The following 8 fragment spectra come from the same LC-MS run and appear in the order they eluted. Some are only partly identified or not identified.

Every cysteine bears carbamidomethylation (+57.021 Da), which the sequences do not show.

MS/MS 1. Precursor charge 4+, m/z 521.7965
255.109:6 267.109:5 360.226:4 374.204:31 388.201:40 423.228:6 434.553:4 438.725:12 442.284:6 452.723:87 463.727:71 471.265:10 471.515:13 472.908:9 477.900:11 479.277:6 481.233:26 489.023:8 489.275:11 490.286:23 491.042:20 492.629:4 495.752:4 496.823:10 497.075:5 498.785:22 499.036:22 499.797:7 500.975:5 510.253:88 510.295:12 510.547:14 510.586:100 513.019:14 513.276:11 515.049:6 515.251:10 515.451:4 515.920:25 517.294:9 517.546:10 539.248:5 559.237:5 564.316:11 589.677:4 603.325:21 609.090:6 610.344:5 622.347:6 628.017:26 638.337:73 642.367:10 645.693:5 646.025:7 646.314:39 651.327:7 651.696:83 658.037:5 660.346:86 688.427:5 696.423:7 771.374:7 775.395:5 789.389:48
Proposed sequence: AKKRKRDDEAAAKRAADAL, 90%
Error: -2.0 ppm | Share of listed intensity explained: 15% | Order not fixed by the main ion series: A1-D7, A10-K13, R14-A16
Fragment matches: 442.284 is b7++, 479.277 is y10++, 490.286 is b13+++, 499.797 is b8++, 517.294 is precursor-H2O++++, 517.546 is precursor-NH3++++, 564.316 is b9++, 589.677 is b16+++, 628.017 is b17+++, 651.696 is b18+++

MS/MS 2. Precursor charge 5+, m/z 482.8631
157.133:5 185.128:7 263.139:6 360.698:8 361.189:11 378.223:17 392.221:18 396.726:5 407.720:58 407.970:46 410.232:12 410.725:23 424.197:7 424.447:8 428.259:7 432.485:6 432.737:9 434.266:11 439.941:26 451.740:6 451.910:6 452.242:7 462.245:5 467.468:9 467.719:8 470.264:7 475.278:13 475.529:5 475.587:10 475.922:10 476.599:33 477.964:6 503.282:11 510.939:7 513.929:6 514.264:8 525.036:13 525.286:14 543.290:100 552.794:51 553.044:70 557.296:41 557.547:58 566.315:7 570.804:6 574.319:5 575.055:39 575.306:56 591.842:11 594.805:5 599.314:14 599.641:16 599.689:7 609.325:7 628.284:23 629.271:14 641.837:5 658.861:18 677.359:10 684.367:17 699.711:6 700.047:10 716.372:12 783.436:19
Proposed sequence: LAENAGKVPVGSNPRAM[Oxidation]KNAEKL, 90%
Error: -0.3 ppm | Share of listed intensity explained: 23% | Order not fixed by the main ion series: L1-A2, N4-K7, G11-K18, N19-L23
Fragment matches: 157.133 is a2, 185.128 is b2, 392.221 is b8++, 451.740 is y8-H2O++, 510.939 is y14+++, 543.290 is y15+++, 557.296 is y5-NH3, 574.319 is y5, 684.367 is b7, 699.711 is y20+++, 700.047 is y20+++ iso1, 716.372 is y13++, 783.436 is b8

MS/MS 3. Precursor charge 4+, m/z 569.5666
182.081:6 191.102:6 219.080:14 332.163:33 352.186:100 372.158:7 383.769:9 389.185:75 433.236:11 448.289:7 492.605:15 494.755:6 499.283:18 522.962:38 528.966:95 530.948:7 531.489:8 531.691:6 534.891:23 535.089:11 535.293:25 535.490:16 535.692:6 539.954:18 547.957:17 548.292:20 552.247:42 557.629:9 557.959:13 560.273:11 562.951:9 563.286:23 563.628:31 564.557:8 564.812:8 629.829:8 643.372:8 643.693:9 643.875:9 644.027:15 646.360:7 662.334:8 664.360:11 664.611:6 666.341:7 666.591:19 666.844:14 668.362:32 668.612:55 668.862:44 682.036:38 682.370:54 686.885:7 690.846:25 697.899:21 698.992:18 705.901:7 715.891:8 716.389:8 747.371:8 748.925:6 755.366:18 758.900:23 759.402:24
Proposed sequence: IKRVVAVEGDTIEVRNGRTY, 90%
Error: -3.1 ppm | Share of listed intensity explained: 7% | Order not fixed by the main ion series: I1-V7, D10-E13, V14-T19
Fragment matches: 182.081 is y1, 383.769 is b7++, 433.236 is y7++, 448.289 is b8++, 662.334 is y11++, 690.846 is y12++, 705.901 is b13++, 755.366 is y13++

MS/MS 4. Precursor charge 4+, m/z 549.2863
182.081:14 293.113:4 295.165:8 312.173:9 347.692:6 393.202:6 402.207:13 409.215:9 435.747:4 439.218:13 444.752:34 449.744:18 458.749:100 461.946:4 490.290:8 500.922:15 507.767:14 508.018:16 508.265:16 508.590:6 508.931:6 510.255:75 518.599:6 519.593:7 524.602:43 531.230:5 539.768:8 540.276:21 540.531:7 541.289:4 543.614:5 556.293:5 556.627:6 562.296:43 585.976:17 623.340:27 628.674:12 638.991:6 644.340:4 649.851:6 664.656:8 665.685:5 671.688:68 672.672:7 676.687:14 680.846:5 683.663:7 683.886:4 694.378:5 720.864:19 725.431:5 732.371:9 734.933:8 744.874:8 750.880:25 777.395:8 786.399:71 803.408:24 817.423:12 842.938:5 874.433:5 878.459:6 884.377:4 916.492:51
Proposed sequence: LVDVKKGAADEATSDALAKEY, 90%
Error: -0.2 ppm | Share of listed intensity explained: 47% | Order not fixed by the main ion series: L1-T13, S14-D15
Fragment matches: 182.081 is y1, 293.113 is y2-H2O, 312.173 is y5++, 347.692 is y6++, 439.218 is y3, 500.922 is b15+++, 510.255 is y4, 524.602 is b16+++, 562.296 is b17+++, 585.976 is b18+++, 623.340 is y5, 628.674 is b19+++, 649.851 is b13++, 671.688 is b20+++, 694.378 is y6, 750.880 is b15++, 777.395 is b16-H2O++, 786.399 is b16++, 842.938 is b17++, 878.459 is b18++

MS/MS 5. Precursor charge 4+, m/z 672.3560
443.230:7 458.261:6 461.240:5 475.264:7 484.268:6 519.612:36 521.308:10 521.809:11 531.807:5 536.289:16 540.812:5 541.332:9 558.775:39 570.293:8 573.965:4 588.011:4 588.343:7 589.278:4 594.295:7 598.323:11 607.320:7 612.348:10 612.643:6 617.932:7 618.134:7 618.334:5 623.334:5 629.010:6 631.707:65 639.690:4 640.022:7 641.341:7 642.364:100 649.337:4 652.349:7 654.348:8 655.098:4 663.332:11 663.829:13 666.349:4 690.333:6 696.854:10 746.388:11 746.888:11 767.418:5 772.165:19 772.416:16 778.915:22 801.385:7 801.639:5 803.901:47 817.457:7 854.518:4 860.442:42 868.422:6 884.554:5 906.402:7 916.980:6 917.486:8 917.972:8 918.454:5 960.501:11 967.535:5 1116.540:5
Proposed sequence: APNRVSAASLLDVSTTTDKKGKTYY, 90%
Error: -0.9 ppm | Share of listed intensity explained: 26% | Order not fixed by the main ion series: A1-A8, S14-Y25
Fragment matches: 475.264 is b10-H2O++, 484.268 is b10++, 531.807 is b11-H2O++, 540.812 is b11++, 573.965 is y15+++, 594.295 is y10-NH3++, 598.323 is b12++, 696.854 is y12++, 746.388 is y13++, 746.888 is y13++ iso1, 767.418 is b8, 803.901 is y14++, 860.442 is y15++, 916.980 is y16++, 917.486 is y16++ iso1, 960.501 is y17++, 967.535 is b10

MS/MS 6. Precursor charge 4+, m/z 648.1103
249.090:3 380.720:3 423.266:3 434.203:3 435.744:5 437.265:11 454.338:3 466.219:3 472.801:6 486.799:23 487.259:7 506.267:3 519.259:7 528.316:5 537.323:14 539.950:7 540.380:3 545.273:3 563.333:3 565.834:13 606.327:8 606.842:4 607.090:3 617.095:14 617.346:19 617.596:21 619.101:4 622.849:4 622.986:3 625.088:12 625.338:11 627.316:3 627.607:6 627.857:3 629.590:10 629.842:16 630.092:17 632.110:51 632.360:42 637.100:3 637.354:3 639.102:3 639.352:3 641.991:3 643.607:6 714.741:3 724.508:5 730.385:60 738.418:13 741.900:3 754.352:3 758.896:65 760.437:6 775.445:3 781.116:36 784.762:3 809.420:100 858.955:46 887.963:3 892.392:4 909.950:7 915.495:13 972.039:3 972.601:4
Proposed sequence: TM[Oxidation]KAAKILVTGPGQGRESAIREIF, 90%
Error: +0.5 ppm | Share of listed intensity explained: 70% | Order not fixed by the main ion series: P12-F24
Fragment matches: 249.090 is b2, 380.720 is b7++, 437.265 is b8++, 454.338 is internal KILV, 486.799 is b9++, 487.259 is y13+++, 506.267 is y14+++, 519.259 is b5, 528.316 is b10-H2O++, 537.323 is b10++, 539.950 is y15+++, 565.834 is b11++, 622.849 is y23++++, 632.110 is precursor-CH4SO++++, 632.360 is precursor-CH4SO++++ iso1, 643.607 is precursor-H2O++++, 714.741 is y20+++, 730.385 is y13++, 738.418 is y21+++, 758.896 is y14++, 760.437 is b7, 781.116 is y22+++, 809.420 is y15++, 858.955 is y16++, 915.495 is y17++, 972.039 is y18++

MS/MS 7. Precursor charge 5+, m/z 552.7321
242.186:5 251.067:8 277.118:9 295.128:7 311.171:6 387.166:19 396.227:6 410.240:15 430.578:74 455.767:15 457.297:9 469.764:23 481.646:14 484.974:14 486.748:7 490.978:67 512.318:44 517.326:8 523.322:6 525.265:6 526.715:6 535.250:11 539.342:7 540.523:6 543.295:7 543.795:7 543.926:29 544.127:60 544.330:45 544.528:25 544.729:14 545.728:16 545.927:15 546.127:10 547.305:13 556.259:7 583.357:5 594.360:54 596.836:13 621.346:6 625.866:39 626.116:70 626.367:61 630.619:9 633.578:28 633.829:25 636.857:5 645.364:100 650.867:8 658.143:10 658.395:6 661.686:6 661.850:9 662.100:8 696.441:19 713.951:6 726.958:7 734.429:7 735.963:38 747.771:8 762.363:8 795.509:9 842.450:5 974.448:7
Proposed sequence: IKFLPKLRYLPTPVTKIEQTARF, 60%
Fragment matches: 242.186 is b2, 430.578 is y11+++, 457.297 is b11+++, 490.978 is b12+++, 547.305 is y9++, 596.836 is y10++, 645.364 is y11++, 726.958 is b12-H2O++, 735.963 is b12++

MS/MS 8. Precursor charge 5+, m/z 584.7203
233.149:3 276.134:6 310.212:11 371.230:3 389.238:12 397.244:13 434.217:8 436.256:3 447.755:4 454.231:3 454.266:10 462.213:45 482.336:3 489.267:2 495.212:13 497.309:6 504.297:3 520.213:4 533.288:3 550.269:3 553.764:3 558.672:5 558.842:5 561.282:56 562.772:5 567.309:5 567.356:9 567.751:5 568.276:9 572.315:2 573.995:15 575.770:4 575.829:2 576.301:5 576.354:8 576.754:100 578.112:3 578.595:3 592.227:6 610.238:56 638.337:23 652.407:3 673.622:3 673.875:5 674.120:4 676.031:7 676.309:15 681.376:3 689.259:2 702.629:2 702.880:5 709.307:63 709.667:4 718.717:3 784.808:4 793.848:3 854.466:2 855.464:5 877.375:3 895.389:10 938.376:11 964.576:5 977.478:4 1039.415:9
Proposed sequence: LDKVPVNQITACEDVILKHVDPRLF, 60%
Fragment matches: 447.755 is b8++, 504.297 is b9++, 638.337 is y16+++, 652.407 is b6, 676.031 is y17+++, 718.717 is y18+++

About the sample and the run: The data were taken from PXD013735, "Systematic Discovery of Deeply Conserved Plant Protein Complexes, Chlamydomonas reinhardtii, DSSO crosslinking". The sample analysed here came from Chlamydomonas reinhardtii. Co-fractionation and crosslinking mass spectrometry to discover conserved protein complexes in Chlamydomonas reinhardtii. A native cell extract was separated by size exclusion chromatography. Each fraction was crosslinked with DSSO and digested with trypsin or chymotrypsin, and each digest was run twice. The sample: run type: fraction series; strain: UTEX 90; material: whole-cell native extract; treatment: DSSO crosslinking (0.5 mM, 1 hour); extract: size exclusion chromatography fraction of native extract; fraction: SEC fraction 6. Peptides were generated by digestion with chymotrypsin. The spectra come from Orbitrap Fusion Lumos, and fragmentation was by CID.